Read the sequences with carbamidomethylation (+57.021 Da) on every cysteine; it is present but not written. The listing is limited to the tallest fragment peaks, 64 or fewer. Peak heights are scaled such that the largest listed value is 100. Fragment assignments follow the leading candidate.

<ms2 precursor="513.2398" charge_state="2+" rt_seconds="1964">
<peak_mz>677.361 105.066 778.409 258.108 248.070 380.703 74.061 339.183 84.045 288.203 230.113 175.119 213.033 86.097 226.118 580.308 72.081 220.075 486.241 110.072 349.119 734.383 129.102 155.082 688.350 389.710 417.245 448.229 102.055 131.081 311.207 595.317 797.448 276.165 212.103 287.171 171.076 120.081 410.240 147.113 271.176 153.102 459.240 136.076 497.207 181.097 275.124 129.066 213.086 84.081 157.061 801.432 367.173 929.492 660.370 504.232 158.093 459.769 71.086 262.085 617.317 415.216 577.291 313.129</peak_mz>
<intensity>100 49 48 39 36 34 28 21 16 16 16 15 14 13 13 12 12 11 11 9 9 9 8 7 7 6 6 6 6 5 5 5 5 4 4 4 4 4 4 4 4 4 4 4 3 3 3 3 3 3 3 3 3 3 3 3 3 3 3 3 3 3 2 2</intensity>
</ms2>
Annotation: 175.119: y1, 288.203: y2, 417.245: y3, 580.308: y4, 677.361: y5, 339.183: y5^2, 778.409: y6, 389.710: y6^2, 248.070: b2, 349.119: b3, 158.093: y1-NH3, 271.176: y2-NH3, 380.703: y6-H2O^2, 220.075: a2, 504.232: parent-H2O^2, 262.085: internal CT, 74.061: imm(T), 84.045: imm(E-H2O), 86.097: imm(L/I), 102.055: imm(E), 136.076: imm(Y)
Sequences that fit: {"SCTPYELR": "99%"}
Precursor mass error: +0.3 ppm; Intensity explained: 56%; Backbone bonds with an ion: 6 of 7; Source protein: DNA damage-binding protein 2 (DDB2, Q92466); Protein positions: 363-370; Protein's organism: Homo sapiens

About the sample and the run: Material from Homo sapiens was analysed. The sample: strain: U2OS; treatment: hydroxyurea; time: 2 h; extract: His10-SUMO-2 conjugate purification (denaturing). Peptides were produced with trypsin as the protease. Fragmentation method: HCD.